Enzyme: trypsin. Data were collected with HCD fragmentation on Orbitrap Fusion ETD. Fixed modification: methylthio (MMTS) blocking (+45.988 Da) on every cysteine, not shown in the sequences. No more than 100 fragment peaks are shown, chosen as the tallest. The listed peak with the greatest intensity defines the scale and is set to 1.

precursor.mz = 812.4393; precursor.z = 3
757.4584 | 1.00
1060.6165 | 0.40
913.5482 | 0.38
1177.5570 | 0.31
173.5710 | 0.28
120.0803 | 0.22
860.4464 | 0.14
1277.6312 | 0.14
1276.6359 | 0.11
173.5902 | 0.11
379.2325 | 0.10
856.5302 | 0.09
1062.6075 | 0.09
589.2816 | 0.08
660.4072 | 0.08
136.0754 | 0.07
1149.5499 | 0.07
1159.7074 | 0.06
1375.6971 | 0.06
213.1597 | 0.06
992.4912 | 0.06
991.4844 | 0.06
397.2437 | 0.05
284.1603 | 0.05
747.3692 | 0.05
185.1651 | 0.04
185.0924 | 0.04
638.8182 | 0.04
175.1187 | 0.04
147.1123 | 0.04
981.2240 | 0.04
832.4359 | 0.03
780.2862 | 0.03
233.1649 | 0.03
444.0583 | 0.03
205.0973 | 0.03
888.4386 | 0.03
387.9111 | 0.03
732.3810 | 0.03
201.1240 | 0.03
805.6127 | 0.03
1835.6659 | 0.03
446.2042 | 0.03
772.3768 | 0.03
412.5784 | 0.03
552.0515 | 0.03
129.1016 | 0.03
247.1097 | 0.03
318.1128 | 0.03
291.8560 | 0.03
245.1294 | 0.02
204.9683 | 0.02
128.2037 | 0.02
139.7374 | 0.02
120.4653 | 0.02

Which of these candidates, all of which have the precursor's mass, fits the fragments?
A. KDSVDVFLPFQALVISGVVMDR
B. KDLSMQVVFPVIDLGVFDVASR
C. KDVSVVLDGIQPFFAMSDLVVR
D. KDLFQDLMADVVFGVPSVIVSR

The answer is D.

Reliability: 99%
Ions assigned: 175.1187 [y1], 660.4072 [y6], 757.4584 [y7], 379.2325 [y7^2+], 856.5302 [y8], 913.5482 [y9], 1060.6165 [y10], 747.3692 [b6], 860.4464 [b7], 991.4844 [b8], 1177.5570 [b10], 589.2816 [b10^2+], 1276.6359 [b11], 638.8182 [b11^2+], 1375.6971 [b12], 185.0924 [internal PS], 185.1651 [internal VI-CO], 205.0973 [internal FG], 213.1597 [internal VI], 284.1603 [internal VPS], 318.1128 [internal MAD], 397.2437 [internal PSVI], 120.0803 [F immonium], 992.4912 [b8 M+1], 1277.6312 [b11 M+1]